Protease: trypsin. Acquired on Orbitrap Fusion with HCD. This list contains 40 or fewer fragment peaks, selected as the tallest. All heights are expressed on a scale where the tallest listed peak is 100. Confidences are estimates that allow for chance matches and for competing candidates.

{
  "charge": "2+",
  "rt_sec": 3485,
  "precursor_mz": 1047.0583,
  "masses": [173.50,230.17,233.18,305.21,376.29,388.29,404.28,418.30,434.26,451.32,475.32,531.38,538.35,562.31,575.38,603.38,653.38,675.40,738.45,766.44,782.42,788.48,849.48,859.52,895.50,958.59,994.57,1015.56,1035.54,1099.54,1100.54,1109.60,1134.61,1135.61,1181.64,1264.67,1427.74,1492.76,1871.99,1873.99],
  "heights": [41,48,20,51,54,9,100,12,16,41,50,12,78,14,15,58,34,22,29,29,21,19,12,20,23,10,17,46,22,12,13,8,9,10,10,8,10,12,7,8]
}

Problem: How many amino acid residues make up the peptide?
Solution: It contains 13 residues.

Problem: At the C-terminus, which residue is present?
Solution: That is lysine (K).

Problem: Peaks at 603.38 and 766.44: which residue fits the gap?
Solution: The spacing comes out at 163.06. That corresponds to tyrosine (Y), residue mass 163.06.

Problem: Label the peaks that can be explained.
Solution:
cleaved tag: 305.21
a1: 376.29
b1: 404.28
y1: 451.32
b2: 475.32
y2: 538.35
a3: 575.38
b3: 603.38
y3: 653.38
a4: 738.45
b4: 766.44
y4: 782.42
b5-64: 849.48
y5: 895.50
y6: 994.57
b7-64: 1035.54
b7: 1099.54
b7 iso1: 1100.54
y7: 1109.60
b8-64: 1134.61
b8-64 iso1: 1135.61

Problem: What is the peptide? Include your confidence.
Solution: (+304.21)-VAQYM(+15.99)ADVLEDSK(+304.21)
Match probability: 99%

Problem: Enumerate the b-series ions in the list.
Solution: b1, b2, b3, b4 and b7.

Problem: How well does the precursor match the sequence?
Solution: The calculated m/z equals 1047.0577; accordingly, the error equals +0.6 ppm.